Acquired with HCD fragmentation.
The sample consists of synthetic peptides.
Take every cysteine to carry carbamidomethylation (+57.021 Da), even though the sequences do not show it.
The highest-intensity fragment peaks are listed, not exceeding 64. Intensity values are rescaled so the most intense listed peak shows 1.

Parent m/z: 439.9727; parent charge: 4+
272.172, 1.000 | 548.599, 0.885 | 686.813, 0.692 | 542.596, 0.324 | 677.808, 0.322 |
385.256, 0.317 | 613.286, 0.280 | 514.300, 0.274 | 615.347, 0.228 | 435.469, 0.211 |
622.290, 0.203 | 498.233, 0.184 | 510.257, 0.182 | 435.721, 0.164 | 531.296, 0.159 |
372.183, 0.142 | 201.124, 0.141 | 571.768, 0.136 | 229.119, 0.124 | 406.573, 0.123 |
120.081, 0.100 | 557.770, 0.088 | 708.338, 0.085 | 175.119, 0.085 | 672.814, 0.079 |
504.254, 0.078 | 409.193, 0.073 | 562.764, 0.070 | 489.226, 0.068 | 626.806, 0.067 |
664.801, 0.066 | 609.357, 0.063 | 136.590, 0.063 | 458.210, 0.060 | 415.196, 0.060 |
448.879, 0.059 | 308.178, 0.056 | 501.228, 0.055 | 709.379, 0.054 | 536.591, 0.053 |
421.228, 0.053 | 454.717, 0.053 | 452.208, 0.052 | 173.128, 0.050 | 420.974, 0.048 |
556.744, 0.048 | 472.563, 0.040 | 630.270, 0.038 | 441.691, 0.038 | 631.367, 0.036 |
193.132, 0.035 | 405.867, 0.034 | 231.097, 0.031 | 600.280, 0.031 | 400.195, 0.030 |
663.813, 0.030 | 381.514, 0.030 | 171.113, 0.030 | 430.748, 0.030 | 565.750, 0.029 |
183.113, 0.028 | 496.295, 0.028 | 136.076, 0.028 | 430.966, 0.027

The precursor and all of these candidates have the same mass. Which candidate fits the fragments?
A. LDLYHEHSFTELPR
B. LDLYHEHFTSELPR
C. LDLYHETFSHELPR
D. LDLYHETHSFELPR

Option A. For the b and y ions, the match counts are 22 for A, 17 for B, 16 for C and 16 for D.

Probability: 0.99
Explained peaks: 175.119 (y1 +R); 272.172 (y2 +P); 136.590 (y2 2+); 385.256 (y3 +L); 193.132 (y3 2+); 514.300 (y4 +E); 615.347 (y5 +T); 308.178 (y5 2+); 626.806 (y10 2+); 708.338 (y11 2+ +Y); 472.563 (y11 3+); 510.257 (y12 3+ +L); 548.599 (y13 3+ +D); 229.119 (b2 +LD); 454.717 (b7 2+); 498.233 (b8 2+ +S); 571.768 (b9 2+ +F); 381.514 (b9 3+); 622.290 (b10 2+ +T); 415.196 (b10 3+); 686.813 (b11 2+ +E); 458.210 (b11 3+); 489.226 (b8-H2O 2+); 562.764 (b9-H2O 2+); 613.286 (b10-H2O 2+); 677.808 (b11-H2O 2+); 201.124 (a2); 435.469 (parent-H2O 4+); 435.721 (parent-NH3 4+); 231.097 (TE internal); 120.081 (immonium F); 136.076 (immonium Y)